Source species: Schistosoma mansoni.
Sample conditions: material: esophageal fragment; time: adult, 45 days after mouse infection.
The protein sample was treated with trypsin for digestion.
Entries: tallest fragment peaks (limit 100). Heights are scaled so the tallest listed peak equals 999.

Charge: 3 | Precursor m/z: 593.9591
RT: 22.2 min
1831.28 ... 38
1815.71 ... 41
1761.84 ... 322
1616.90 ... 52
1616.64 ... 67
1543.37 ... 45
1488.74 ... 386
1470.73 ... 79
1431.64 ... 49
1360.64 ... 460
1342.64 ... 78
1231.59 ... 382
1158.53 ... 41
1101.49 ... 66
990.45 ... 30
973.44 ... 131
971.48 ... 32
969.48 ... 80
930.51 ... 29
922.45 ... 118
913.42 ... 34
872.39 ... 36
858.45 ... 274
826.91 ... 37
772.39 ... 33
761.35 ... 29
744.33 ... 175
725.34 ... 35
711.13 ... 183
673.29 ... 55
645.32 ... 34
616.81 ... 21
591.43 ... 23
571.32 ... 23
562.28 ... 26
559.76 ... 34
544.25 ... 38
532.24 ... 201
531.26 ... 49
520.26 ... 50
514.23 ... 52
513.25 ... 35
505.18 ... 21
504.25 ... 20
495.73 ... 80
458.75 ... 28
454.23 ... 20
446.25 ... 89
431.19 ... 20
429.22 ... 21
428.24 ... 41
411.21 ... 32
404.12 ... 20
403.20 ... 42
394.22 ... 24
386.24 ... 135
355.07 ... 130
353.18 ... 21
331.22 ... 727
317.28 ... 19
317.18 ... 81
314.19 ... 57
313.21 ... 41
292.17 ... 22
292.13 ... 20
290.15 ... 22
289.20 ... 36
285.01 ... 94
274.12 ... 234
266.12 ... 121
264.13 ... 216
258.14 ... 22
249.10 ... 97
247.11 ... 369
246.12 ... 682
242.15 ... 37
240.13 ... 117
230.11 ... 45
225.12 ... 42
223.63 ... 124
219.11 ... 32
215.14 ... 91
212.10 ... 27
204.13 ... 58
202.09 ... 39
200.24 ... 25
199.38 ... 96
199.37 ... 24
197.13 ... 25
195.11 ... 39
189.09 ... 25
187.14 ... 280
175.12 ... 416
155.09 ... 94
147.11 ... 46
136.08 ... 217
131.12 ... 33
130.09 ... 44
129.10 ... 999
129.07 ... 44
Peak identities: 175.12 = y1, 331.22 = y2, 446.25 = y3, 223.63 = y3++, 761.35 = y6, 990.45 = y8, 495.73 = y8++, 559.76 = y9++, 1231.59 = y10, 1360.64 = y11, 1488.74 = y12, 292.13 = b2, 725.34 = b12++, 313.21 = y2-H2O, 314.19 = y2-NH3, 428.24 = y3-H2O, 429.22 = y3-NH3, 544.25 = y4-NH3, 673.29 = y5-NH3, 744.33 = y6-NH3, 872.39 = y7-NH3, 973.44 = y8-NH3, 1101.49 = y9-NH3, 1342.64 = y11-H2O, 1470.73 = y12-H2O, 274.12 = b2-H2O, 403.20 = b3-NH3, 531.26 = b4-H2O, 532.24 = b4-NH3, 645.32 = b5-NH3, 772.39 = b6-H2O, 1431.64 = b12-H2O, 264.13 = a2, 212.10 = int(QT-H2O), 230.11 = int(QT), 240.13 = int(KE-H2O), 242.15 = int(LQ), 258.14 = int(KE), 292.17 = int(YK), 136.08 = immonium Y
Call: QYKELQTQAEDDRR [confident, 99%]
Formula: C73H118N24O28 | Precursor error: +0.4 ppm | Backbone bonds with an ion: 9 of 13 | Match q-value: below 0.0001 | Observed mass: 1778.855 Da